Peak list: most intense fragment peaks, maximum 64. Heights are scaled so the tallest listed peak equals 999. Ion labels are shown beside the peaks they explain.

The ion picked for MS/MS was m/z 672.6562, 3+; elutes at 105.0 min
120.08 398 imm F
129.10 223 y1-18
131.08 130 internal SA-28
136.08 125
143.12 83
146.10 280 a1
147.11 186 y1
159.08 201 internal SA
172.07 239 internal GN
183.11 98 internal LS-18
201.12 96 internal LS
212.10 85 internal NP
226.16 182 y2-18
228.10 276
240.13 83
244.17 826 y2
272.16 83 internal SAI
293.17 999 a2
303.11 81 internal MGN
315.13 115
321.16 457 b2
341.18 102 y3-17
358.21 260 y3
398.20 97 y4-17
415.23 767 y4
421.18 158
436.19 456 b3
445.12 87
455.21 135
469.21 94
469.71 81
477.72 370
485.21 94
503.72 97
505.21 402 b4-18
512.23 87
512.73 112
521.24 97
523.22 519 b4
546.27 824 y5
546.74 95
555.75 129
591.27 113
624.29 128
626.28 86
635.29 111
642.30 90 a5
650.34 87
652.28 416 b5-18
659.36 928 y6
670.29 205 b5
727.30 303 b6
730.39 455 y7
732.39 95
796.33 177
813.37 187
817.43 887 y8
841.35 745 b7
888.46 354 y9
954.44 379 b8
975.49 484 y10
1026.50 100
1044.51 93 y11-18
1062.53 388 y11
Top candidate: [Delta:H(2)C(2)]-FFDSFGNLSSASAIMGNPK
Certainty: 85%
Other candidates: other, probability 15%
Modifications: an acetaldehyde adduct on the N-terminus; Theoretical neutral mass: 2014.9459 Da; Precursor error: +0.4 ppm; Bonds covered: 17 of 18; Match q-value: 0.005; Neutral mass: 2014.947 Da

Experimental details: Biological source: Homo sapiens. Global proteomics of tracheal aspirate and plasma from intubated extremely premature infants with lung injury, to find the composition and origin of lung fluid proteins and candidate biomarkers of later respiratory outcome. This deposit contains tracheal aspirate and plasma runs from different infants. Conditions of this sample: material: blood plasma; clinical group: intubated premature infant with lung injury. Peptides were generated by digestion with trypsin. Recorded with HCD fragmentation (instrument: Q Exactive).